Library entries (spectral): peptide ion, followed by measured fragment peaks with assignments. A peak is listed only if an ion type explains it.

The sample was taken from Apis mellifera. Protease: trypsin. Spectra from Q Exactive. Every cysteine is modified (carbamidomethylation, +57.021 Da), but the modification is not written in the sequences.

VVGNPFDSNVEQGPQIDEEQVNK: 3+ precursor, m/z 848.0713
<peaks>
120.081 / 293 imm. F
129.102 / 702 y1-H2O
130.087 / 148 y1-NH3
147.113 / 541 y1
171.149 / 411 a2
199.144 / 303 b2
201.123 / 139 int. VE-CO
226.119 / 718 int. PQ
228.134 / 144 int. QV
229.119 / 118 int. VE
240.097 / 238 int. EQ-H2O
244.130 / 130 y2-NH3
258.109 / 122 int. EQ
261.156 / 562 y2
283.141 / 413 int. QGP
360.154 / 271 int. PFD
360.222 / 266 y3
370.210 / 149 b4
488.281 / 120 y4
617.329 / 111 y5
660.296 / 186 int. PFDSNV
728.354 / 126 y6-H2O
746.364 / 364 y6
861.390 / 1000 y7
912.415 / 136 b9-H2O
930.416 / 362 b9
974.470 / 845 y8
1029.483 / 169 b10
1102.541 / 151 y9
1199.575 / 554 y10
1367.634 / 142 y12-NH3
</peaks>
Match probability: 99%

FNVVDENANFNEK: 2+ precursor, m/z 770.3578
<peaks>
120.081 / 477 imm. F
129.102 / 71 y1-H2O
130.086 / 42 y1-NH3
147.113 / 48 y1
186.088 / 16 int. NA
186.124 / 57 int. NV-CO
214.118 / 20 int. NV
226.081 / 14 int. EN-H2O
234.123 / 67 a2
244.093 / 18 int. EN
245.094 / 120 b2-NH3
258.146 / 26 y2-H2O
262.118 / 1000 b2
276.155 / 25 y2
359.121 / 18 int. DEN
361.186 / 230 b3
373.170 / 53 y3-NH3
390.197 / 107 y3
429.175 / 12 int. ENAN
537.267 / 105 y4
634.284 / 54 y5-NH3
651.308 / 119 y5
722.344 / 117 y6
836.396 / 109 y7
965.427 / 126 y8
1080.458 / 403 y9
1162.498 / 27 y10-NH3
1179.533 / 210 y10
</peaks>
Match probability: 99%

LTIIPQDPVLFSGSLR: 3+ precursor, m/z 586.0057
<peaks>
120.081 / 1000 imm. F
175.119 / 257 y1
187.144 / 173 a2
197.129 / 257 b2-H2O
215.138 / 202 b2
310.213 / 247 b3-H2O
328.222 / 67 b3
341.144 / 412 int. PQD
432.256 / 154 y4
519.287 / 285 y5
537.267 / 72 int. PQDPV
666.351 / 594 y6
779.445 / 594 y7
957.533 / 73 y9-H2O
975.554 / 277 y9
1090.597 / 66 y10
</peaks>
Match probability: 99%

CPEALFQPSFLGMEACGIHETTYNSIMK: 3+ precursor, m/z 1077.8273
<peaks>
120.081 / 338 imm. F
129.102 / 107 y1-H2O
136.075 / 71 imm. Y
147.113 / 116 y1
258.090 / 110 b2
278.153 / 206 y2
298.141 / 143 int. PEA
314.148 / 123 int. PSF-H2O
332.161 / 177 int. PSF
387.133 / 362 b3
411.221 / 66 int. PEAL
445.242 / 83 int. PSFL
458.171 / 378 b4
478.273 / 172 y4
543.255 / 132 a5
571.255 / 192 b5
592.309 / 104 y5
718.317 / 96 b6
755.371 / 88 y6
856.424 / 74 y7
957.466 / 153 y8
1086.496 / 145 y9
1223.581 / 435 y10
1393.662 / 129 y12
1624.736 / 110 y14
1753.758 / 48 y15
1941.818 / 583 y17
2386.084 / 1000 y21
2496.136 / 342 y22-H2O
</peaks>
Match probability: 99%